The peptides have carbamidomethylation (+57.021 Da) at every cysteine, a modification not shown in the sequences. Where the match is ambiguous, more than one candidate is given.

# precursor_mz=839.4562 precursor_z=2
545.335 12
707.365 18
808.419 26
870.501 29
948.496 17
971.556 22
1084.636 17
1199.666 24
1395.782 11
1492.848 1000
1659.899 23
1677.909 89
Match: ANPPVDLTPDLWIVK - 99%
Modified residues: none
Calculated mass: 1676.9138 Da
Intensity explained: 97%
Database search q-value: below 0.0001
Species: Periconia digitata
Order taken from the database: A1-N2, P4-V5, P9-L11, W12-K15
What each peak is: 1492.848 [y13+] | 1677.909 [parent+] | 870.501 [y7+] | 808.419 [b8+] | 1199.666 [y10+] | 971.556 [y8+] | 707.365 [b7+] | 1084.636 [y9+] | 545.335 [y4+] | 1395.782 [y12+]

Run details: Sample species: Periconia digitata. Conditions of this sample: strain: Y3 (CNCM I-4278); material: mycelium. enzyme=trypsin. These spectra were measured on timsTOF Pro.